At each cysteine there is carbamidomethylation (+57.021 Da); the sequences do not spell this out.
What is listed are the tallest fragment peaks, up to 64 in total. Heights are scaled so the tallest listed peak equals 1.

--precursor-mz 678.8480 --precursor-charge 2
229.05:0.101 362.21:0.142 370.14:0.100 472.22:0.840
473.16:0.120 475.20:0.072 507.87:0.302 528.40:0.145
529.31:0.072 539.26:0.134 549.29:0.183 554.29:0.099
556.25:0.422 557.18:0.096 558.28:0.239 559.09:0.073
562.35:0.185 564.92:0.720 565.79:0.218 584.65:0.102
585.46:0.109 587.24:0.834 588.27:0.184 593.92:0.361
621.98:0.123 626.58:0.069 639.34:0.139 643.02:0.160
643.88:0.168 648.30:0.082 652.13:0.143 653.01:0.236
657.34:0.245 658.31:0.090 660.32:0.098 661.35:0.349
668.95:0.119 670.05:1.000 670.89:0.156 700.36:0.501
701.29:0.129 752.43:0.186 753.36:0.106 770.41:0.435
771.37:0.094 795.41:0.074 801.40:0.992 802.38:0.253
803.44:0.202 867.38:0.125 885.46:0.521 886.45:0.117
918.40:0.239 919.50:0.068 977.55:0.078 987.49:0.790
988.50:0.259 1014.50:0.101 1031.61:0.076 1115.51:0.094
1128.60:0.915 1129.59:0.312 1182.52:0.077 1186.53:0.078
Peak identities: 370.14 -> b4, 472.22 -> y4, 473.16 -> y4 13C, 539.26 -> b5-NH3, 556.25 -> b5, 557.18 -> b5 13C, 558.28 -> y9^2, 587.24 -> y5, 588.27 -> y5 13C, 593.92 -> y10^2, 639.34 -> b6-H2O, 657.34 -> b6, 658.31 -> b6 13C, 670.05 -> prec-H2O^2, 700.36 -> y6, 701.29 -> y6 13C, 752.43 -> b7-H2O, 770.41 -> b7, 771.37 -> b7 13C, 801.40 -> y7, 802.38 -> y7 13C, 867.38 -> b8-H2O, 885.46 -> b8, 886.45 -> b8 13C, 987.49 -> y8, 988.50 -> y8 13C, 1115.51 -> y9, 1182.52 -> b11, 1186.53 -> y10
First choice: AVAQWTLDPAER (secure)
Modifications: none
Cleavages seen: 8 of 11

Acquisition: Protein cleavage by trypsin. Precursors were fragmented using CID. The fragment scans are low resolution (about ±0.5 m/z).